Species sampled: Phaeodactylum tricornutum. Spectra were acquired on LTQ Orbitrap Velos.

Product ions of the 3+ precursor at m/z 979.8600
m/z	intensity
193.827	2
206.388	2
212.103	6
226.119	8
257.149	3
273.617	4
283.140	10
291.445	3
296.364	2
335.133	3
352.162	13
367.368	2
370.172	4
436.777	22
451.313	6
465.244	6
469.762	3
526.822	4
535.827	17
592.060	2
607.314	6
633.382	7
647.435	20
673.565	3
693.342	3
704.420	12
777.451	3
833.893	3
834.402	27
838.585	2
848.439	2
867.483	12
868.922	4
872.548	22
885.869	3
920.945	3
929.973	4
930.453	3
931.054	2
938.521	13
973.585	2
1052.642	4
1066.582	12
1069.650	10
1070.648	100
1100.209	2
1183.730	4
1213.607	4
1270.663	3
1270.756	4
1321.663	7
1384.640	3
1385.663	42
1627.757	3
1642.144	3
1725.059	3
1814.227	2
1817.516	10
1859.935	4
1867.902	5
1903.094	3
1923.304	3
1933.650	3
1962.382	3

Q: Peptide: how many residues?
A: Residue count: 23.

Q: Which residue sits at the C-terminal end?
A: Lysine, i.e. K.

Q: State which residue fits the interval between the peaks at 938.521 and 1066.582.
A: The spacing comes out at 128.061. That corresponds to glutamine (Q), residue mass 128.059.

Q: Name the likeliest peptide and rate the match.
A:
1. (+304.21)-GGTIAYAQM(+15.99)GDPNASIPTPQPVK(+304.21) (0.99)

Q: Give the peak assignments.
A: 212.103: internal PN; 226.119: internal PQ; 283.140: internal PNA; 370.172: internal PNAS; 436.777: y5++; 451.313: y1; 526.822: y7-H2O++; 535.827: y7++; 633.382: b4; 647.435: y3; 704.420: b5; 867.483: b6; 872.548: y5; 938.521: b7; 973.585: y6; 1052.642: y7-H2O; 1066.582: b8; 1070.648: y7; 1183.730: y8; 1213.607: b9; 1270.756: y9; 1321.663: b11-CH4SO; 1385.663: b11; 1867.902: b16